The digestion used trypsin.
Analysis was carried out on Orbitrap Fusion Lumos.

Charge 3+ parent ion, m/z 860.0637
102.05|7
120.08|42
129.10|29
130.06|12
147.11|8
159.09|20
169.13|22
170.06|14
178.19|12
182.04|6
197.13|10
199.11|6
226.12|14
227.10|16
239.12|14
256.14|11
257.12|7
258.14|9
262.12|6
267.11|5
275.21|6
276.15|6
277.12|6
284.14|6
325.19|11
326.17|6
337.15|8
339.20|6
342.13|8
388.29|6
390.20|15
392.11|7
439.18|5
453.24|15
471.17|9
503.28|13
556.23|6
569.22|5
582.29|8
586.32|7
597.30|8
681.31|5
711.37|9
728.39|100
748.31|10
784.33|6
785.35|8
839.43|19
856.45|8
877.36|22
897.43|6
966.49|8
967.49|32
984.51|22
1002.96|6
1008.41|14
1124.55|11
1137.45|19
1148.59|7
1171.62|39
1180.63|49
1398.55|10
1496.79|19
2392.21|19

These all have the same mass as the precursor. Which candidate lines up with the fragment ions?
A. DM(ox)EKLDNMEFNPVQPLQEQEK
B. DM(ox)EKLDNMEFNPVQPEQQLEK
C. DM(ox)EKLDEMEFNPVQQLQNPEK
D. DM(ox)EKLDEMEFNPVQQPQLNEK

It's D: DM(ox)EKLDEMEFNPVQQPQLNEK. Series b and y, matched ions: 4 for A, 4 for B, 14 for C and 16 for D.

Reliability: 0.99
Interpreted peaks: y6 (728.39); y10 (1180.63); imm F (120.08); y8-NH3 (967.49); y1-H2O (129.10); int(PV-CO) (169.13); b7 (877.36); y8 (984.51); b9 (1137.45); y7-NH3 (839.43); int(PVQQ) (453.24); y3 (390.20); int(QP) (226.12); b8 (1008.41); y4 (503.28); int(PVQ) (325.19); b6 (748.31); int(PV) (197.13); b11 (1398.55); y2-H2O (258.14); y6-NH3 (711.37); y7 (856.45); y1 (147.11); int(PQLNE) (582.29); y8-H2O (966.49); imm E (102.05); b3 (392.11); int(QQ) (257.12); int(FN) (262.12); int(PQL) (339.20); y2 (276.15); int(EF) (277.12); b7++ (439.18); b9++ (569.22)